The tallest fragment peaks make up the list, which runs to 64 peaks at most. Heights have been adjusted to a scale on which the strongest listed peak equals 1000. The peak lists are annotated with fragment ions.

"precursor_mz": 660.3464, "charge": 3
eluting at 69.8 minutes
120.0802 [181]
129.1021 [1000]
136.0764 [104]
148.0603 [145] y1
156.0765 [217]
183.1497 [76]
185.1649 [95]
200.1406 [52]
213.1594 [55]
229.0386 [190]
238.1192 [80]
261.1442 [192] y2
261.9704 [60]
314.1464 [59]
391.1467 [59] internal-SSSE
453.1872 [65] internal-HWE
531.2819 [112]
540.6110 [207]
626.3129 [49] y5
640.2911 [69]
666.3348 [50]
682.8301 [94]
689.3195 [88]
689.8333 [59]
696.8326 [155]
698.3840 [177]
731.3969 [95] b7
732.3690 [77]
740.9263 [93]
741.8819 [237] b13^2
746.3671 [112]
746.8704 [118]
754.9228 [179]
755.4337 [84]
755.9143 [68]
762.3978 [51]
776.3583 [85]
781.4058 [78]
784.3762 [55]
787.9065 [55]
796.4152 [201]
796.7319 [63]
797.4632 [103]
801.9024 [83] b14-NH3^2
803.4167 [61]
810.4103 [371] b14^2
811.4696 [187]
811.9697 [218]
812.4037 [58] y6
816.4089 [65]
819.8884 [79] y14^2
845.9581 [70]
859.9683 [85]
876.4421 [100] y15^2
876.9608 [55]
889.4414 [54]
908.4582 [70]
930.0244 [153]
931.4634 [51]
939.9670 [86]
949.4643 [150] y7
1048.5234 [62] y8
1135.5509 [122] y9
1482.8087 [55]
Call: KVLSSSEISVHWEHVLE
ID confidence: 99%
Chemical formula: C89H139N23O28; Monoisotopic mass: 1978.0160 Da; Mass error: +0.7 ppm; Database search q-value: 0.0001; From protein: Contactin-1 (CNTN1, Q12860); Species: Homo sapiens; Observed mass: 1978.017 Da

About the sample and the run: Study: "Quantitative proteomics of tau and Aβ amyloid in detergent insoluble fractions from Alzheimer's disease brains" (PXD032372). Organism: Homo sapiens. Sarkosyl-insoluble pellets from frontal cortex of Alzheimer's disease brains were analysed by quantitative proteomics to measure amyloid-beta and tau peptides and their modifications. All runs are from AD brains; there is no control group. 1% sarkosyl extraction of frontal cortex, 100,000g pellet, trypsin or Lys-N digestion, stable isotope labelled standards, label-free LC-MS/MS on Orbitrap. Experimental condition: material: frontal cortex; clinical group: Alzheimer's disease. The proteins were cleaved with Lys-N. Data were collected with HCD fragmentation on Orbitrap Eclipse.